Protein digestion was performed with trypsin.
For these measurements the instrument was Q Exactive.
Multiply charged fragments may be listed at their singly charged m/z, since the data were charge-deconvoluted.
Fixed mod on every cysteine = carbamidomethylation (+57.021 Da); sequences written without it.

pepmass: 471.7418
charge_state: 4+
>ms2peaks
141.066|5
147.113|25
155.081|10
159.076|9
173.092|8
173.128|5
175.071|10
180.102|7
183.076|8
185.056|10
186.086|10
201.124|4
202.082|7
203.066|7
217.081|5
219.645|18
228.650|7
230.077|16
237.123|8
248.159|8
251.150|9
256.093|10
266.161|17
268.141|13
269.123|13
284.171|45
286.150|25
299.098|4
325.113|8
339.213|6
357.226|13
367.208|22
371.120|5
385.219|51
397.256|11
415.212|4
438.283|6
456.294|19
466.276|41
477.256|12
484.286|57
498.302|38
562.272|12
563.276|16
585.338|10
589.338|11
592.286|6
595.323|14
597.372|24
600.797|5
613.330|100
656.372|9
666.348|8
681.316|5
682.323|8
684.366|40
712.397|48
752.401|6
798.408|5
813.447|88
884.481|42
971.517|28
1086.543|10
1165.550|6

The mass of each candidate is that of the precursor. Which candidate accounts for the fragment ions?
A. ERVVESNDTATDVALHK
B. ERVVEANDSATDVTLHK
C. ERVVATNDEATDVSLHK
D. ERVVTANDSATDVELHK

It's B: ERVVEANDSATDVTLHK.

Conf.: very high
Peak labels:
- internal-SA-H2O, 141.066
- y1, 147.113
- internal-AT-H2O, 155.081
- internal-SA, 159.076
- internal-AT, 173.092
- internal-VT-CO, 173.128
- internal-DS-CO, 175.071
- internal-DS-H2O, 185.056
- internal-AN, 186.086
- internal-VT, 201.124
- internal-ND-CO, 202.082
- internal-DS, 203.066
- internal-TD, 217.081
- internal-ND, 230.077
- internal-LH, 251.150
- y2-H2O, 266.161
- b2-H2O, 268.141
- b2-NH3, 269.123
- y2, 284.171
- b2, 286.150
- a3, 357.226
- b3-H2O, 367.208
- b3, 385.219
- y3, 397.256
- a4, 456.294
- b4-H2O, 466.276
- y9-H2O++, 477.256
- b4, 484.286
- y4, 498.302
- a5, 585.338
- y11-NH3++, 592.286
- b5-H2O, 595.323
- y5, 597.372
- y11++, 600.797
- b5, 613.330
- a6, 656.372
- b6, 684.366
- y6, 712.397
- b7, 798.408
- y7, 813.447
- y8, 884.481
- y9, 971.517
- y10, 1086.543